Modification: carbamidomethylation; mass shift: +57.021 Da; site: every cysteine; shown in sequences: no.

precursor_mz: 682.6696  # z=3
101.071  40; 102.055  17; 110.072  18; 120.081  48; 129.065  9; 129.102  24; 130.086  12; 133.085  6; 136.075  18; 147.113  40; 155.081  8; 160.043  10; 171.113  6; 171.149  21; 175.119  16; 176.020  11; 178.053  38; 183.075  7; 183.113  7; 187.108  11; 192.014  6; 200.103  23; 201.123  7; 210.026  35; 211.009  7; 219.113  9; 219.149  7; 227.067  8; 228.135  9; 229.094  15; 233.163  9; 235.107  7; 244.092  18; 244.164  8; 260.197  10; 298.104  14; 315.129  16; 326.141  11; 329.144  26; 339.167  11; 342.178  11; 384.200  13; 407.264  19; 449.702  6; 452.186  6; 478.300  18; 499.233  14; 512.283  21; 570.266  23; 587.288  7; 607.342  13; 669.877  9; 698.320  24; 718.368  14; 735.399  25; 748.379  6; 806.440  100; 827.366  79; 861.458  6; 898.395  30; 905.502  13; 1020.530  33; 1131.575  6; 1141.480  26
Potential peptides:
* FVHDAQEAQDVAQEAFIK: 99%
Mods: none | Molecular formula: C91H136N24O30 | Calculated mass: 2044.9854 Da | Precursor error: +0.8 ppm | Explained intensity: 68% | Cleavages seen: 15 of 17 | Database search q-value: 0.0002 | Stretches of unproven order: F1-H3
Assignments:
101.071  40 immonium Q; 102.055  17 immonium E; 110.072  18 immonium H; 120.081  48 immonium F; 129.065  9 unassigned; 129.102  24 y1-H2O; 130.086  12 y1-NH3; 133.085  6 unassigned; 136.075  18 unassigned; 147.113  40 y1; 155.081  8 unassigned; 160.043  10 unassigned; 171.113  6 int. VA; 171.149  21 unassigned; 175.119  16 unassigned; 176.020  11 unassigned; 178.053  38 unassigned; 183.075  7 unassigned; 183.113  7 unassigned; 187.108  11 unassigned; 192.014  6 unassigned; 200.103  23 int. AQ; 201.123  7 unassigned; 210.026  35 unassigned; 211.009  7 unassigned; 219.113  9 int. AF; 219.149  7 a2; 227.067  8 unassigned; 228.135  9 unassigned; 229.094  15 unassigned; 233.163  9 unassigned; 235.107  7 unassigned; 244.092  18 int. QD; 244.164  8 unassigned; 260.197  10 y2; 298.104  14 unassigned; 315.129  16 int. DAQ; 326.141  11 unassigned; 329.144  26 int. AQE; 339.167  11 unassigned; 342.178  11 unassigned; 384.200  13 b3; 407.264  19 y3; 449.702  6 b8++; 452.186  6 int. HDAQ; 478.300  18 y4; 499.233  14 b4; 512.283  21 unassigned; 570.266  23 b5; 587.288  7 unassigned; 607.342  13 y5; 669.877  9 unassigned; 698.320  24 b6; 718.368  14 y6-NH3; 735.399  25 y6; 748.379  6 unassigned; 806.440  100 y7; 827.366  79 b7; 861.458  6 unassigned; 898.395  30 b8; 905.502  13 y8; 1020.530  33 y9; 1131.575  6 y10-NH3; 1141.480  26 b10

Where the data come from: Proteins were cut into peptides with trypsin. Tandem mass spectra were obtained on Orbitrap Fusion. Fragments with a clear isotope pattern were recalculated as singly charged ions.